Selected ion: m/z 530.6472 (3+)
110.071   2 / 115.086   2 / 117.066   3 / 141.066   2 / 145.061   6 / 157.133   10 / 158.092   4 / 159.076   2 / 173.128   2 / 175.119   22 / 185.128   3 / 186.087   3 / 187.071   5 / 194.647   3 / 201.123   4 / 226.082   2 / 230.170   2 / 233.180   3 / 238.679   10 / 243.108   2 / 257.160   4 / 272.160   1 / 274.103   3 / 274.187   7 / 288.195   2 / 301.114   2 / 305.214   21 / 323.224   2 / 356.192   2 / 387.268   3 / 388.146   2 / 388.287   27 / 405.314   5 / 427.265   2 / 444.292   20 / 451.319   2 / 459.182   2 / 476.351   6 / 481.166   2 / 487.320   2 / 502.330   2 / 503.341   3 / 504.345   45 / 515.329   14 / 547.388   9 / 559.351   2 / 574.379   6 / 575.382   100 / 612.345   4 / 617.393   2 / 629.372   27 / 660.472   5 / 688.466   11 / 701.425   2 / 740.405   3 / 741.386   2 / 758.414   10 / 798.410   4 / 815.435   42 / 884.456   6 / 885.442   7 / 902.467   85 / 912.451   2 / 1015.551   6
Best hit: [TMTpro]-KAAISGENAGLVR
Assignment confidence: weak, 55%
Runners-up: K[TMTpro]AAISGENAGLVR (weak, 45%)
Taxon: Homo sapiens
Identified fragments, taking the likeliest candidate:
y1 +R	175.119
y2 +V	274.187
y3 +L	387.268
y4 +G	444.292
y5 +A	515.329
y6 +N	629.372
y7 +E	758.414
y8 +G	815.435
y9 +S	902.467
y10 +I	1015.551
b2 +[TMTpro]-KA	504.345
b3 +A	575.382
b3^2	288.195
b4 +I	688.466
y1-NH3	158.092
y2-NH3	257.160
y4-NH3	427.265
y6-NH3	612.345
y7-H2O	740.405
y7-NH3	741.386
y8-NH3	798.410
y9-H2O	884.456
y9-NH3	885.442
b2-NH3	487.320
a1	405.314
a2	476.351
a3	547.388
a4	660.472
int SG-CO	117.066
int SG	145.061
int AI-CO	157.133
int GE-CO	159.076
int IS-CO	173.128
int AI	185.128
int NA	186.087
int GE	187.071
int IS	201.123
int NAG	243.108
int AIS	272.160
int SGE	274.103
int GEN	301.114
int NAGL	356.192
int SGEN	388.146
intact tag	305.214

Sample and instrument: Sampled organism(s): Homo sapiens. Proteolytic enzyme: trypsin. The peptide ions were fragmented by HCD; the mass spectrometer was Orbitrap Exploris 480.